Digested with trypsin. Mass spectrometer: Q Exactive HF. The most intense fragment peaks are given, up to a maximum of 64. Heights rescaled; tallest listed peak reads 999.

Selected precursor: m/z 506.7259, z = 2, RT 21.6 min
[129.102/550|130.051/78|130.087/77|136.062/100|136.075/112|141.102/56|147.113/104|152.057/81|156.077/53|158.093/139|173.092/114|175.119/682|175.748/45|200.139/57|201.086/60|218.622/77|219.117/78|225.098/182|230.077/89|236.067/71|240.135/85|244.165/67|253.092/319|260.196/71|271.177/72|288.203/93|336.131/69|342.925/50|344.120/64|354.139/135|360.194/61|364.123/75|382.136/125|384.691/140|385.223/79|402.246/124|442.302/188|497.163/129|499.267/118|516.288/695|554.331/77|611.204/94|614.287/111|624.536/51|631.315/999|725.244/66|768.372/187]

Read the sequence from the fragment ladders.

Converting the precursor at m/z 506.7259 (2+) to neutral mass gives 1011.437 Da.

Series: y; read from: C-terminus; start: water plus a proton (19.018):
y1 175.119: +156.101 = R
y2 288.203: +113.084 = L/I
y3 402.246: +114.043 = N
y4 516.288: +114.042 = N
y5 631.315: +115.027 = D
y6 768.372: +137.057 = H
What is left from the last y ion to MH+: 244.07 = a gap that fits D + E, or M(+15.99) + P (order open)

Starting from a proton (1.007), the b series reads from the N-terminus:
b1 130.051: +129.044 = possibly E
b3 382.136: +252.085 = a gap that fits D + H (order open)
b4 497.163: +115.027 = D
b5 611.204: +114.041 = N
b6 725.244: +114.040 = N
Final b -> MH+ less water: 269.19 = a gap that fits L/I + R (order open)

Given the precursor mass, the b ion at 130.051 and the y ion at 768.372 break bonds that are 115.03 apart: D

So far the sequence reads [129.044]DHDNNLR, with masses in place of the unread parts. L stands for leucine or isoleucine, which have the same mass.

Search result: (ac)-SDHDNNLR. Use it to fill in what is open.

129.044: (ac)-S, 129.043 by calculation
Whole peptide: calculated 1011.437 Da, measured 1011.437.

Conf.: 99%
Explained peaks:
m/z 631.315: y5
m/z 516.288: y4
m/z 175.119: y1
m/z 253.092: int DH
m/z 768.372: y6
m/z 225.098: int DH-28
m/z 384.691: y6^2+
m/z 158.093: y1-17
m/z 354.139: a3
m/z 497.163: b4
m/z 382.136: b3
m/z 402.246: y3
m/z 499.267: y4-17
m/z 614.287: y5-17
m/z 611.204: b5
m/z 288.203: y2
m/z 230.077: int DN
m/z 385.223: y3-17
m/z 130.051: b1
m/z 364.123: b3-18
m/z 271.177: y2-17
m/z 725.244: b6
m/z 344.120: int DNN